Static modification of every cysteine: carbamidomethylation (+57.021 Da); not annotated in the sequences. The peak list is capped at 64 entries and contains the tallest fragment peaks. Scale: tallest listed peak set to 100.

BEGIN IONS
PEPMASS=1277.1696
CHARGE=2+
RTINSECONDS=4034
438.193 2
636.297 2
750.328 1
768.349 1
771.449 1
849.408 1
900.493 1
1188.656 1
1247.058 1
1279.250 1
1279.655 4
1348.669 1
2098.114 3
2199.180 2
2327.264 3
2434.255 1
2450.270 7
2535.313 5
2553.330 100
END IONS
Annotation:
  2098.114 y19
  2199.180 y20 +T
  2327.264 y21 +Q
  768.349 b7
  438.193 b4-H2O
  636.297 b6-H2O
  750.328 b7-H2O
  849.408 b8-H2O
  1188.656 b11-H2O
  2553.330 prec
Likeliest peptide: EPQTPTNVIILSEAEEESLVLNK (prob. 60%); else other (prob. 40%)

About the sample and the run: Source species: Homo sapiens. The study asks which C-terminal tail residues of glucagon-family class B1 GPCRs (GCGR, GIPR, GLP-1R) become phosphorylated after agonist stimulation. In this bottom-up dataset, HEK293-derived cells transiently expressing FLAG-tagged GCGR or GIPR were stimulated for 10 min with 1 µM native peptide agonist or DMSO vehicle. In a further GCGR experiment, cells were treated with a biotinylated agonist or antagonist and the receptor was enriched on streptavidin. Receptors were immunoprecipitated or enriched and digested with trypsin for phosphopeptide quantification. Recorded for this sample: strain: FreeStyle 293-F; material: cells; treatment: vehicle (DMSO); time: 10 min. Proteins were subjected to digestion with trypsin.